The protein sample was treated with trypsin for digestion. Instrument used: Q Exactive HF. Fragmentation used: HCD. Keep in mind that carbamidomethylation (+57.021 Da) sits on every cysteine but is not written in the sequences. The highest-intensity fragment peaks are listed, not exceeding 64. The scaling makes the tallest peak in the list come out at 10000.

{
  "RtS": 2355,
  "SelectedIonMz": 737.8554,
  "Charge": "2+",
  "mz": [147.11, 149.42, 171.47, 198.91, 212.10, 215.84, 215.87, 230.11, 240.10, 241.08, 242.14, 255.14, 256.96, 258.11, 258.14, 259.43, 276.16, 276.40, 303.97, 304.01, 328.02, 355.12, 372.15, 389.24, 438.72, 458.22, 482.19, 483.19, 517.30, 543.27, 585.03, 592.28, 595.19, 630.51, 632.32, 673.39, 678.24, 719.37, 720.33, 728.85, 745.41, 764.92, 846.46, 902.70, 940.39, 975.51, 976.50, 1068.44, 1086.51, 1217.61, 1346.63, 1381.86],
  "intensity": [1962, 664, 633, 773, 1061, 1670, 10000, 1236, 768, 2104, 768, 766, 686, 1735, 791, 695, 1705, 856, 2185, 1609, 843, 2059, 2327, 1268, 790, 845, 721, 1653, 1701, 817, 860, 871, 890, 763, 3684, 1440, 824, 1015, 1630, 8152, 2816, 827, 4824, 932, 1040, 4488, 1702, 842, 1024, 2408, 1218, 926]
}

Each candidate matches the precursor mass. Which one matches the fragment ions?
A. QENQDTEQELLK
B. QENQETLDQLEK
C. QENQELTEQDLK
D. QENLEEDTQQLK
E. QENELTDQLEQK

Choice B, QENQETLDQLEK. Series b and y, matched ions: 6 for A, 12 for B, 8 for C, 5 for D and 6 for E.

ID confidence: almost certain, 99%
Fragment annotation: {"728.85": "parent-H2O++", "846.46": "y(7)", "975.51": "y(8)", "632.32": "y(5)", "745.41": "y(6)", "1217.61": "y(10)", "372.15": "b(3)", "241.08": "b(2)-NH3", "355.12": "b(3)-NH3", "147.11": "y(1)", "258.11": "b(2)", "276.16": "y(2)", "517.30": "y(4)", "483.19": "b(4)-NH3", "389.24": "y(3)", "230.11": "a(2)", "1346.63": "y(11)", "940.39": "b(8)-H2O", "1086.51": "y(9)-NH3", "458.22": "int. TLDQ", "1068.44": "b(9)-H2O", "543.27": "y(9)-H2O++", "258.14": "y(2)-H2O", "240.10": "b(2)-H2O", "482.19": "b(4)-H2O"}